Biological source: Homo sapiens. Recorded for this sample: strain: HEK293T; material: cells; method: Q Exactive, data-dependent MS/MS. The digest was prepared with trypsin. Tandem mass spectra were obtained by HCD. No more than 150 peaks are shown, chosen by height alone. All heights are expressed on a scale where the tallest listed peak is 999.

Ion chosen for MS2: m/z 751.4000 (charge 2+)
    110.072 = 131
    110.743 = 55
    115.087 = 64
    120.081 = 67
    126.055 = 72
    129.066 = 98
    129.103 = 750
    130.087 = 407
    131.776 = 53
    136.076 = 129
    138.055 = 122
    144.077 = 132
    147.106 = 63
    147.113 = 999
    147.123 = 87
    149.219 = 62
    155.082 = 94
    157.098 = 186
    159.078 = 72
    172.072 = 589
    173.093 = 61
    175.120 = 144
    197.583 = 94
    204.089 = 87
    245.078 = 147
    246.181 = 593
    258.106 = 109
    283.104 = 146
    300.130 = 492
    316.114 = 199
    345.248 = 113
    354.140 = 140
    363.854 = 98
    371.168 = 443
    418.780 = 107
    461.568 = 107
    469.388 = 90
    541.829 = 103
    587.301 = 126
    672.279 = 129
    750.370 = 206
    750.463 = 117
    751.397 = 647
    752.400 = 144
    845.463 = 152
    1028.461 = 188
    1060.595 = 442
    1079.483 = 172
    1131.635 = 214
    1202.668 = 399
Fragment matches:
147.113 → y1
246.181 → y2
345.248 → y3
845.463 → y7
1060.595 → y9
1131.635 → y10
1202.668 → y11
172.072 → b1
300.130 → b2
371.168 → b3
129.103 → y1-H2O
130.087 → y1-NH3
283.104 → b2-NH3
354.140 → b3-NH3
144.077 → a1
751.397 → precursor++
159.078 → internal AS
Top candidate: (+43.01)-QQAASKEELEVVK
Conf.: almost certain
Close rivals: -
PTMs: carbamylation on the N-terminus; Chemical formula: C63H108N18O24; Monoisotopic mass: 1500.7784 Da; From protein: Rab GTPase-activating protein 1-like, isoform 10 (RABGAP1L, B7ZAP0); Location: 125-137; Precursor neutral mass: 1500.785 Da; Stretches of unproven order: S5-K6, E7-E10